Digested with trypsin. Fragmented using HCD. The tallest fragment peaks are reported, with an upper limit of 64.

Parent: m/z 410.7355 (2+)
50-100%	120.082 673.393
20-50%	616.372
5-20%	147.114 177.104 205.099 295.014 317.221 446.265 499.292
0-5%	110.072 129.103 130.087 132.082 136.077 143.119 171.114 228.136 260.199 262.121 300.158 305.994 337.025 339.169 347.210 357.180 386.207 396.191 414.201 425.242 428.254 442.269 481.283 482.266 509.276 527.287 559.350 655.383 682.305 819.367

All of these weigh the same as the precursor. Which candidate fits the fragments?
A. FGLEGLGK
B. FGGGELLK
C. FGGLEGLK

Candidate C. How many b and y ions does each candidate match? 5 for A, 7 for B and 9 for C.

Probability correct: 0.99
Identified fragments: 147.114: y1, 260.199: y2, 317.221: y3, 446.265: y4, 559.350: y5, 616.372: y6, 673.393: y7, 205.099: b2, 262.121: b3, 129.103: y1-H2O, 130.087: y1-NH3, 428.254: y4-H2O, 655.383: y7-H2O, 177.104: a2, 143.119: internal GL-CO, 171.114: internal GL, 228.136: internal GGL, 300.158: internal GLE, 357.180: internal GGLE, 120.082: immonium F